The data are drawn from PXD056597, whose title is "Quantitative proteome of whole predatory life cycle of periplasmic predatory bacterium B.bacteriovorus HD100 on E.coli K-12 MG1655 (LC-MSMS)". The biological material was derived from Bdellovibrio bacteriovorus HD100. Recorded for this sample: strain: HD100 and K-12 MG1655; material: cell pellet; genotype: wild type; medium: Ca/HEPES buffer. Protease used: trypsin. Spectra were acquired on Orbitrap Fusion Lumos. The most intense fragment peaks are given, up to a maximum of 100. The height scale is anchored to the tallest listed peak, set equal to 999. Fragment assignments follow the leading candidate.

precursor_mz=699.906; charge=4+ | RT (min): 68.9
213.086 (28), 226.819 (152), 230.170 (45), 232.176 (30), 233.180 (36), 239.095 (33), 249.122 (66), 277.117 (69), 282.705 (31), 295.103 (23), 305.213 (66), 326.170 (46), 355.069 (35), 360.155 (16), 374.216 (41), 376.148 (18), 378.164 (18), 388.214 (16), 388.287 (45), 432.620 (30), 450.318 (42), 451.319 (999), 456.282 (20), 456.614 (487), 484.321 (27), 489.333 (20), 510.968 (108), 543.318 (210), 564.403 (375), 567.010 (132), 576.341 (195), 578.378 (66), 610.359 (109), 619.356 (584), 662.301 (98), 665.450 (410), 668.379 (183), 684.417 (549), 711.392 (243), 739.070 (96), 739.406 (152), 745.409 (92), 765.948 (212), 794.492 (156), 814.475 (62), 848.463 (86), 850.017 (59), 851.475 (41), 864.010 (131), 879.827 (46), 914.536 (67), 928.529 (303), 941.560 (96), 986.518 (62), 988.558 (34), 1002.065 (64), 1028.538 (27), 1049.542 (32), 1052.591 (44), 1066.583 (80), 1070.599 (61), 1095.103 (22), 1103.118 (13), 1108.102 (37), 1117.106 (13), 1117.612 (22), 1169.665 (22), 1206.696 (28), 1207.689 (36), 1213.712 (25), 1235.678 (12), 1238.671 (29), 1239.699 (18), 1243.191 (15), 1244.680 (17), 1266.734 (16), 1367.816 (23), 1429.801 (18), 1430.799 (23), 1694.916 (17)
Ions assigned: 451.319 -> y1, 564.403 -> y2, 282.705 -> y2^2, 665.450 -> y3, 794.492 -> y4, 941.560 -> y5, 1070.599 -> y6, 1169.665 -> y7, 1266.734 -> y8, 578.378 -> b4^2, 1367.816 -> b6, 684.417 -> b6^2, 456.614 -> b6^3, 765.948 -> b7^2, 510.968 -> b7^3, 814.475 -> b8^2, 543.318 -> b8^3, 864.010 -> b9^2, 576.341 -> b9^3, 928.529 -> b10^2, 619.356 -> b10^3, 1002.065 -> b11^2, 668.379 -> b11^3, 1066.583 -> b12^2, 711.392 -> b12^3, 1117.106 -> b13^2, 1052.591 -> y6-H2O, 1108.102 -> b13-H2O^2, 213.086 -> internal PD, 249.122 -> internal EF-CO, 277.117 -> internal EF, 326.170 -> internal PVE, 360.155 -> internal FET-H2O, 376.148 -> internal PDY, 378.164 -> internal FET, 305.213 -> tag ion, 1117.612 -> b13^2+i
Proposed peptides:
* [+304.2071]-RVYK[+304.2071]PDYPVEFETIK[+304.2071] (prob. 99%)
Mods: a TMTpro tag on the N-terminus, a TMTpro tag on K4 and a TMTpro tag on K15
Explained intensity: 75%
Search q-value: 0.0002
Protein's organism: Bdellovibrio bacteriovorus
Neutral mass: 2795.595 Da
Residues the ladder does not order: R1-K4, P5-D6